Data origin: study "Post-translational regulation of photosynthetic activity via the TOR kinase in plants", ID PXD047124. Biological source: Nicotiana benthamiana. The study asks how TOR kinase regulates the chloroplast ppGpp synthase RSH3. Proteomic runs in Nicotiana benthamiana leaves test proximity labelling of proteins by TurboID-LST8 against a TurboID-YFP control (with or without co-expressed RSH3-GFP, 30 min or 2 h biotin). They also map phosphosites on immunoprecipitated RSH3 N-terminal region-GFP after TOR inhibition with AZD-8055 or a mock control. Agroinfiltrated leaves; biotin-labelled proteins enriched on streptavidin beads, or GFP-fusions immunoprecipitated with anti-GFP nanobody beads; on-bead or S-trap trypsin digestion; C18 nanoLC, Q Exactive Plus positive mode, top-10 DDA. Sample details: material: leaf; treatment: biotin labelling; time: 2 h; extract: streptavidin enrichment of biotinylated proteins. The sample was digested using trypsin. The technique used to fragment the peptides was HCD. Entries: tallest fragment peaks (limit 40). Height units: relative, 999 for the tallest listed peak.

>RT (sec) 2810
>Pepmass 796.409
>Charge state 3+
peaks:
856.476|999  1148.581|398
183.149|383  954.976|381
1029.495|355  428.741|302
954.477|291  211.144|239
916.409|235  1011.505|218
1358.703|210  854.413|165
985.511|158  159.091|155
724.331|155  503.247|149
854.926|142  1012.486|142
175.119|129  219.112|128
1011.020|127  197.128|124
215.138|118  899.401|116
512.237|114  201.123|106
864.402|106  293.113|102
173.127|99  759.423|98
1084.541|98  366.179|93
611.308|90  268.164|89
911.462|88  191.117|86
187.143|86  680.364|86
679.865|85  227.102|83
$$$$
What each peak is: y3²⁺ = 173.13, y7 = 759.42, y8 = 856.48, y8²⁺ = 428.74, y9 = 985.51, y10 = 1148.58, y12 = 1358.70, y12²⁺ = 679.87, b2 = 215.14, b8 = 916.41, b9 = 1029.50, b2-H2O = 197.13, b3-H2O = 268.16, b8-NH3 = 899.40, b9-NH3 = 1012.49, a2 = 187.14, int(LP-CO) = 183.15, int(LP) = 211.14, int(EP) = 227.10, int(YE) = 293.11, int(PIYE) = 503.25, Imm-W = 159.09, y12²⁺ 13C = 680.36
Rank 1: ITAWNSDQLPIYEPGLEDVVK - strong
Modified residues: none
Molecular formula: C109H167N25O35
Calculated mass: 2386.2056 Da
Stretches of unproven order: I1-T2, A3-Q8, P10-I11, G15-D18, V19-K21